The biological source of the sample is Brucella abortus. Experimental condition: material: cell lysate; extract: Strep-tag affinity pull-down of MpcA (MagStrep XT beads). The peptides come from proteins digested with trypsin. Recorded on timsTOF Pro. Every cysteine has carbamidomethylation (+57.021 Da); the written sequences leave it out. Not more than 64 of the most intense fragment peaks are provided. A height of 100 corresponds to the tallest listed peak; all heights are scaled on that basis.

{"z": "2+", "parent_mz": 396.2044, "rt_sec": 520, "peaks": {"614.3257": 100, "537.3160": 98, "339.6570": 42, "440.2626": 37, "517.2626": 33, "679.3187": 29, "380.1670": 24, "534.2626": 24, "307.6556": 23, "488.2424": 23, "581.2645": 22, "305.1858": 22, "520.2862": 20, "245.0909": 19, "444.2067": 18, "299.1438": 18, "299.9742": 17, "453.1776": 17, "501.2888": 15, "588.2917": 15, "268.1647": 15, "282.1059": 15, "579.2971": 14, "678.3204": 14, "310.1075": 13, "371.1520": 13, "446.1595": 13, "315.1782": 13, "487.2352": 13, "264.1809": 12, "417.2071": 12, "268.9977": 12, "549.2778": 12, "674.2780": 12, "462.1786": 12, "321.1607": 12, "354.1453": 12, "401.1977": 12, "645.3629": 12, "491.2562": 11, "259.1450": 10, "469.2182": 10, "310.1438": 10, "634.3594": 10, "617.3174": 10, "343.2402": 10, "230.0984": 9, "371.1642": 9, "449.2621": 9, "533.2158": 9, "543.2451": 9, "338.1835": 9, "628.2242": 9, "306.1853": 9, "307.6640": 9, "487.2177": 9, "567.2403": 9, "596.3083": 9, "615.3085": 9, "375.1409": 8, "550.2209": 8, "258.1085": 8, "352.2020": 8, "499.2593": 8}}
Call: LPM[+15.9949]ESAK [good, 85%]
Mods: oxidation on M3 | Formula: C33H58N8O12S | Bonds covered: 3 of 6 | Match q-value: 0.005 | Protein's organism: Brucella abortus | Order not shown by the fragments: M3-E4, S5-K7
Peak labels: y3 at 305.1858, y5 at 581.2645, y6 at 678.3204, y6++ at 339.6570, b4 at 487.2177, y4-NH3 at 417.2071, y5-CH4SO at 517.2626, y6-CH4SO++ at 307.6640, b4-H2O at 469.2182